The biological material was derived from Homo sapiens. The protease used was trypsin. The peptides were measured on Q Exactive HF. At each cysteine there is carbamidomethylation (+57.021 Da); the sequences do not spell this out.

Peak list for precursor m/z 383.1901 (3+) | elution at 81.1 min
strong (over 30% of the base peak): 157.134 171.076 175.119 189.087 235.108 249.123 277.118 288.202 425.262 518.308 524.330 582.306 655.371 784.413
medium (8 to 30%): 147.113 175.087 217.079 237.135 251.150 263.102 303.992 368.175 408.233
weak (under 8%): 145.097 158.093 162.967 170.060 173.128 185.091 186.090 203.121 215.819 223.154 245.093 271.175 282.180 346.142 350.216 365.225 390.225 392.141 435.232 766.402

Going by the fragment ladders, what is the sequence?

The precursor has m/z 383.1901 and charge 3+, which gives a neutral mass of 1146.548 Da.

Reading from the C-terminal end, the y series starts at water plus a proton (19.018):
y1 175.119: +156.101 = R
y2 288.202: +113.083 = L/I
y3 425.262: +137.060 = H
y4 524.330: +99.068 = V
y5 655.371: +131.041 = M
y6 784.413: +129.042 = E
Gap between the last y ion and the whole peptide (MH+): 363.14 = a gap of unknown composition

Together the steps give {363.14}EMVHLR, with each open stretch written as its mass. L stands for leucine or isoleucine, which have the same mass.

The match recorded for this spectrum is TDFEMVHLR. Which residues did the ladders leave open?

TDF accounts for the 363.14 gap (calc. 363.143).
Its calculated mass is 1146.549 Da, and the precursor gives 1146.548.

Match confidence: firm
Labelled peaks:
175.119 → y1
288.202 → y2
425.262 → y3
524.330 → y4
655.371 → y5
784.413 → y6
217.079 → b2
158.093 → y1-17
271.175 → y2-17
408.233 → y3-17
766.402 → y6-18
346.142 → b3-18
189.087 → a2
223.154 → int. HL-28
235.108 → int. DF-28
237.135 → int. VH
249.123 → int. FE-28
251.150 → int. HL
263.102 → int. DF
277.118 → int. FE
350.216 → int. VHL
368.175 → int. MVH